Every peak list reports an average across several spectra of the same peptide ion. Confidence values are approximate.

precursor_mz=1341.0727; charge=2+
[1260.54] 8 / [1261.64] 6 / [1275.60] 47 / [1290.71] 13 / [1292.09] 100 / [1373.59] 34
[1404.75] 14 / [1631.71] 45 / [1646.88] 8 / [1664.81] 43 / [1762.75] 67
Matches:
1. KIES[Phospho]YYS[Phospho]TQIEEMPLEVADYL (confidence 0.25)
2. KIESYYS[Phospho]T[Phospho]QIEEMPLEVADYL (confidence 0.10)
3. KIES[Phospho]YYST[Phospho]QIEEMPLEVADYL (confidence 0.10)
4. KIESYY[Phospho]S[Phospho]TQIEEMPLEVADYL (confidence 0.10)
Positional isomers that this scan does not fully resolve.
Assignments, taking the likeliest candidate: 1292.09 prec-H3PO4++ | 1762.75 b13 | 1275.60 b10-H3PO4 or b20++ | 1631.71 b12 | 1664.81 b13-H3PO4 | 1373.59 b10 | 1404.75 b11-H3PO4 | 1290.71 y11-H2O | 1260.54 b9 | 1261.64 b9 isotope

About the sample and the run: The sample was prepared from Plasmodium falciparum. Fragmentation | CID. Fragment m/z values are accurate only to about 0.5.